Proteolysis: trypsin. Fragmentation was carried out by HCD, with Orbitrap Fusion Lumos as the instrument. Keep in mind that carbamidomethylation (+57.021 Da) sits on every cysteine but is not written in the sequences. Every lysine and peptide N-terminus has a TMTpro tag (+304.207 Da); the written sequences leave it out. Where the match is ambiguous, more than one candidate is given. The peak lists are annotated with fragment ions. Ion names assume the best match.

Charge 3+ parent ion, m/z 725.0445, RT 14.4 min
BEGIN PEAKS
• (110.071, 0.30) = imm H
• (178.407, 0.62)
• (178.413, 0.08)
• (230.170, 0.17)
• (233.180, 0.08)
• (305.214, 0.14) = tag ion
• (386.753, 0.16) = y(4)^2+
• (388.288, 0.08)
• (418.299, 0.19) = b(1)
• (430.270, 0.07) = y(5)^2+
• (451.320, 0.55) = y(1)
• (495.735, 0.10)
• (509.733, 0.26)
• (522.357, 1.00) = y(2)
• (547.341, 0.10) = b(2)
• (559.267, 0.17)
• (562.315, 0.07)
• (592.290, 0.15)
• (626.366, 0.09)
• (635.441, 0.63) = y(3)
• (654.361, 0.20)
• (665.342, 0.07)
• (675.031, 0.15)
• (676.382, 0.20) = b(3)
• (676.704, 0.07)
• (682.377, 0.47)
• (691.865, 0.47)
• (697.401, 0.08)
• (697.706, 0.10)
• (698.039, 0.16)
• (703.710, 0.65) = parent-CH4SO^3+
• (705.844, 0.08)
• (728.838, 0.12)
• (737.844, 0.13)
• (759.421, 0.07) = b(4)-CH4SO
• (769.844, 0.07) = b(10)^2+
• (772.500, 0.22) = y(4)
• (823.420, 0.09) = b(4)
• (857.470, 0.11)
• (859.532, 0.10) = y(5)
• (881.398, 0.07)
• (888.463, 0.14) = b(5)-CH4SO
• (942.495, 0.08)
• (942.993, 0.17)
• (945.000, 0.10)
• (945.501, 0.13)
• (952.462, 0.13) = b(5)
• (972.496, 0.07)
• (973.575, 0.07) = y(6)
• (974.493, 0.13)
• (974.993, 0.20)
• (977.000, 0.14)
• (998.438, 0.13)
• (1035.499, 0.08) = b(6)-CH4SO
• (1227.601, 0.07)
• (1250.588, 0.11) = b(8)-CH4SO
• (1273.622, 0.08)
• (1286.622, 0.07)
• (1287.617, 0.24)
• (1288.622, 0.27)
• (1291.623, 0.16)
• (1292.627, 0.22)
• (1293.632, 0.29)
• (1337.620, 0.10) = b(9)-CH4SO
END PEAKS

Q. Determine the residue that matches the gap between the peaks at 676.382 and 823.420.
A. The difference is 147.038, which corresponds to methionine (M) with oxidation, residue mass 147.035.

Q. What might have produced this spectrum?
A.
  IEEM[+15.9949]EM[+15.9949]TNSHLAK | 99%
Further peaks fit a co-eluting peptide: GDDSFGDK, charge 2, m/z 724.88; its peaks: 592.290 = b(3), 857.470 = y(5), 972.496 = y(6), 998.438 = b(7)